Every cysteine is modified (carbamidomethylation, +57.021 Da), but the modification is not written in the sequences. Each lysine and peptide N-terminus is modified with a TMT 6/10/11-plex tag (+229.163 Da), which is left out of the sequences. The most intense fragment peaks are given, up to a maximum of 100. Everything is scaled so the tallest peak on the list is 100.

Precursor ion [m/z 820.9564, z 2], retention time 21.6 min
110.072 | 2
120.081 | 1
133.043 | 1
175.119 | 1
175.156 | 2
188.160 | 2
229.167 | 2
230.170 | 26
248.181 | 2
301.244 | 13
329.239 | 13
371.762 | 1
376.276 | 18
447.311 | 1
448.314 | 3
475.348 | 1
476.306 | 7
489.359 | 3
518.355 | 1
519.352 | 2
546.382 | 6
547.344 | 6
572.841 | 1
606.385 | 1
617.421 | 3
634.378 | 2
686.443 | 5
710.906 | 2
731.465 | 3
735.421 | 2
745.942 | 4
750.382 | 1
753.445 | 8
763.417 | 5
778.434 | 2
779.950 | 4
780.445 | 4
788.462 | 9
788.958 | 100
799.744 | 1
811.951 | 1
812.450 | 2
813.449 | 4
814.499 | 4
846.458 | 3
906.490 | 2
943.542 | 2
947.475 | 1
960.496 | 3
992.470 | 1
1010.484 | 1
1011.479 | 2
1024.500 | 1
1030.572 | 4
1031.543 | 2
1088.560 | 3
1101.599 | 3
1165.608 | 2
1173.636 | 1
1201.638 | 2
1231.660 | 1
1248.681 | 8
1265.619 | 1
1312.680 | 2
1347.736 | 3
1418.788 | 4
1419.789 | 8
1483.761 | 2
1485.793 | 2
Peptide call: VFASEM[+15.9949]NAGIK
Posterior probability: 99%
Calculated monoisotopic mass: 1639.9009 Da | Intensity explained: 73% | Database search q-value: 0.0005 | Protein match: Leucine--tRNA ligase, cytoplasmic (LARS, A0A8V0Z3U7) | Position in protein: 838-848 | Organism: Gallus gallus | Precursor neutral mass: 1639.898 Da | Order not shown by the fragments: none
Identified fragments:
ion	m/z
y1	376.276
y2	489.359
y3	546.382
y4	617.421
y5	731.465
y9	1165.608
y10	1312.680
b1	329.239
b2	476.306
b3	547.344
b4	634.378
b5	763.417
b7	1024.500
y6-CH4SO	814.499
y7-CH4SO	943.542
y8-CH4SO	1030.572
y10-CH4SO	1248.681
b6-CH4SO	846.458
b7-CH4SO	960.496
b8-CH4SO	1031.543
b9-CH4SO	1088.560
b10-CH4SO	1201.638
a1	301.244
a2	448.314
a3	519.352
a4	606.385
a5	735.421
prec-CH4SO++	788.958
prec-H2O++	811.951
prec-NH3++	812.450
imm(F)	120.081
tag ion	230.170

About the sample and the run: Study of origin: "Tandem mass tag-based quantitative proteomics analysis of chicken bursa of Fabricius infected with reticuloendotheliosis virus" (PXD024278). Sample from Gallus gallus. Conditions of this sample: strain: specific-pathogen-free chicken; material: bursa of Fabricius; fraction: 8. Proteolysis: trypsin. Instrument used: Q Exactive Plus. Fragmentation used: HCD.